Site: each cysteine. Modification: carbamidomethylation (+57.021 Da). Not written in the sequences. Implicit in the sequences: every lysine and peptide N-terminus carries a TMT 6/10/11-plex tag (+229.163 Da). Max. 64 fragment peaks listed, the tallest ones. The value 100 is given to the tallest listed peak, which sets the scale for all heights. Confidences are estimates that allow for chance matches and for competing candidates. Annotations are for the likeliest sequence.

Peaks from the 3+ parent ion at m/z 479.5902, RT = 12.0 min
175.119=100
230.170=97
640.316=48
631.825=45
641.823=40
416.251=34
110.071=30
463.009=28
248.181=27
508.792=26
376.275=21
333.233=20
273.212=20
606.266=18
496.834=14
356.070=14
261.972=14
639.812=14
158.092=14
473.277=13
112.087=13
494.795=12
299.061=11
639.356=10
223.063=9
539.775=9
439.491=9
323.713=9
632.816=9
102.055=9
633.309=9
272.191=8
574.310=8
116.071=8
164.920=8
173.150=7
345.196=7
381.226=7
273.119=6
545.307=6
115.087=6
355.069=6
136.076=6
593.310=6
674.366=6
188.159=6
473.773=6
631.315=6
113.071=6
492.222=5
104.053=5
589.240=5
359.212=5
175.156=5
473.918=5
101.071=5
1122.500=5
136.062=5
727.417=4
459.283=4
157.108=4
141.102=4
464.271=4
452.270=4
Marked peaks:
175.12 y1 +R
492.22 y4 +AMD
606.27 y5 +N
539.78 y7^2 +KD
359.21 b1 +E
416.25 b3^2 +KD
473.28 b4^2 +N
508.79 b5^2 +A
574.31 b6^2 +M
631.83 b7^2 +D
157.11 y1-18
158.09 y1-17
273.12 y2-17
589.24 y5-17
464.27 b4-18^2
473.92 precursor-17^3
102.06 immonium E
104.05 immonium M
112.09 immonium R-17
230.17 whole tag
Top hit: EKDNAMDR (prob. 99%)
Mods: only the fixed ones; Theoretical neutral mass: 1435.7495 Da; Mass error: -0.5 ppm; Intensity explained: 46%; Bonds covered: 6 of 7; Protein: Tropomyosin (A4URH3); Specificity: one end was not made by the enzyme; Order not fixed by the main ion series: K2-D3

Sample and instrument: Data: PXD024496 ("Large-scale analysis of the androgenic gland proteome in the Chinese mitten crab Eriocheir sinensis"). Sample origin: Eriocheir sinensis. Sample conditions: material: androgenic gland. Peptides were produced with trypsin as the protease. Recorded with HCD fragmentation (instrument: Q Exactive HF).